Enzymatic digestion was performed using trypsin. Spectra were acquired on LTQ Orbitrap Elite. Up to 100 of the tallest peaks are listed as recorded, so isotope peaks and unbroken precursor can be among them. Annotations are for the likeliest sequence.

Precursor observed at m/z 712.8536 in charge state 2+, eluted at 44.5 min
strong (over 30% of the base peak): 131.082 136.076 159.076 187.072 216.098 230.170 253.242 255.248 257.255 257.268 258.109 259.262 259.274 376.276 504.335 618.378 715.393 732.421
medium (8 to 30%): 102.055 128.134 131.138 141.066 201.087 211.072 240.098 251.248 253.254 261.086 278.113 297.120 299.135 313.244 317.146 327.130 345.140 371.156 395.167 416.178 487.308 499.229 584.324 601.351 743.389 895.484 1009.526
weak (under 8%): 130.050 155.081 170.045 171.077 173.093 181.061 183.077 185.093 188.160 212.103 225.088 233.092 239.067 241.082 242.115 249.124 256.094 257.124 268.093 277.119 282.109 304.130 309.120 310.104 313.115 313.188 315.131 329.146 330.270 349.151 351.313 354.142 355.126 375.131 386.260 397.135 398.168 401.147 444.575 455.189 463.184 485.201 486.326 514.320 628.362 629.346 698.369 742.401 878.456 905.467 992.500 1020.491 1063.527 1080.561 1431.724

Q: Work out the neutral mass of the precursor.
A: 1423.693 Da, from (m/z − 1.00728) × 2.

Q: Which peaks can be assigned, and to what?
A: y(1) +K(tmt) at 376.276, y(2) +Q at 504.335, y(3) +N at 618.378, y(4) +N at 732.421, y(5) +Y at 895.484, y(6) +N at 1009.526, y(7) +A at 1080.561, b(2) +SA at 159.076, b(3) +G at 216.098, b(4) +E at 345.140, b(5) +A at 416.178, y(2)-H2O at 486.326, y(2)-NH3 at 487.308, y(3)-NH3 at 601.351, y(4)-NH3 at 715.393, y(5)-NH3 at 878.456, y(6)-NH3 at 992.500, b(2)-H2O at 141.066, b(4)-H2O at 327.130, b(5)-H2O at 398.168, a(4) at 317.146, internal-AGE-H2O at 240.098, internal-AGE at 258.109, internal-EAN-H2O at 297.120, internal-EAN at 315.131, internal-AGEA at 329.146, internal-ANY at 349.151, E immonium at 102.055, Y immonium at 136.076, tag ion at 230.170, tag reporter at 128.134, tag reporter at 131.138

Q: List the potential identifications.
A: {"SAGEANYNNQK(tmt)": "99%"}

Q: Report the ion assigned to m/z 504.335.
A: The peak at m/z 504.335 is y(2): the last 2 residues (QK), charge 1+.

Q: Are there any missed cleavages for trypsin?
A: No site was missed.

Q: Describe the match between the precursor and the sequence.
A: m/z (calc) = 712.8520; error = +2.2 ppm.

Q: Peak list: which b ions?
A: b2, b3, b4 and b5.